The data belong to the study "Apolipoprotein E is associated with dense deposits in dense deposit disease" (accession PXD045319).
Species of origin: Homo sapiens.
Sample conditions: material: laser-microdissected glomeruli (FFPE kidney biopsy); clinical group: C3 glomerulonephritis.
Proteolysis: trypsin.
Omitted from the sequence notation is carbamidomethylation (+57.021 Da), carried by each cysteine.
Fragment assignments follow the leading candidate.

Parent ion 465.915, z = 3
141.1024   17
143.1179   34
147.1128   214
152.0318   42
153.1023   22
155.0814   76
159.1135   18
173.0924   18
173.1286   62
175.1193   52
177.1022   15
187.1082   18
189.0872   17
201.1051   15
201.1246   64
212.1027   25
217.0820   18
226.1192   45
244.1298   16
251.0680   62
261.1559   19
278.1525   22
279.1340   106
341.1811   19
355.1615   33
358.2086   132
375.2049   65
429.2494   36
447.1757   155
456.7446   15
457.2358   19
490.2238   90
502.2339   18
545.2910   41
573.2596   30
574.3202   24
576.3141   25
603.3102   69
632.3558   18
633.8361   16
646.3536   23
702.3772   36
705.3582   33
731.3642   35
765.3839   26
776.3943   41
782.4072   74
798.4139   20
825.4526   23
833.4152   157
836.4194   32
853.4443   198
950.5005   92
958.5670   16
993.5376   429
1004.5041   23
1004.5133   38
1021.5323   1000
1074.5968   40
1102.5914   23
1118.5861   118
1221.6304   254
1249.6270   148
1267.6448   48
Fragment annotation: 147.1128 [y1], 278.1525 [y2], 375.2049 [y3], 782.4072 [b6], 853.4443 [b7], 950.5005 [b8], 1021.5323 [b9], 1118.5861 [b10], 1249.6270 [b11], 1221.6304 [y11-H2O], 765.3839 [b6-NH3], 836.4194 [b7-NH3], 1004.5041 [b9-NH3], 825.4526 [a7], 993.5376 [a9]
Peptide call: RGRPWEAPAPMK (prob. 0.99)
PTMs: none; Calculated mass: 1394.7241 Da; Intensity explained: 58%; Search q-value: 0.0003; Protein match: Filamin-binding LIM protein 1 (FBLIM1, Q8WUP2); Location: 39-50; Observed mass: 1394.723 Da; Order taken from the database: R1-E6